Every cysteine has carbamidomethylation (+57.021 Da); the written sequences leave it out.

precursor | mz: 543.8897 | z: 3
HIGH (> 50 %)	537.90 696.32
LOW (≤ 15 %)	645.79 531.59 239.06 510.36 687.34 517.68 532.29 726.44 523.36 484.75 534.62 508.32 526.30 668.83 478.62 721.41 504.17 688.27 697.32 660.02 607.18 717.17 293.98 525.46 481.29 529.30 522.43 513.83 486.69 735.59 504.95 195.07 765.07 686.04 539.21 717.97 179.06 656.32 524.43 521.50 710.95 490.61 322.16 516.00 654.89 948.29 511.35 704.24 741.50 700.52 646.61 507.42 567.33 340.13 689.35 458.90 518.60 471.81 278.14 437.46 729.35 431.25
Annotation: b2 at 239.06, y2 at 293.98, y12^3 at 510.36, b5 at 526.30, p-H2O^3 at 537.90, y10^2 at 645.79, b11^2 at 668.83, y11^2 at 696.32, b12^2 at 726.44, y12^2 at 765.07
Matches: {"THTGERPYPCHDC": "99%"}
Chemical formula: C66H96N22O23S2 | Cleavages seen: 6 of 12 | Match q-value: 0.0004 | Neutral mass: 1628.647 Da | Cleavage: one end was not made by the enzyme | Order taken from the database: G4-E5, R6-H11

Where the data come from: Conditions of this sample: run type: standard; material: synthetic tryptic peptide pool. Fragmentation by CID; spectra measured on Orbitrap Fusion ETD. The fragment scans are low resolution (about ±0.5 m/z). No biological sample was used; the peptides were synthesised.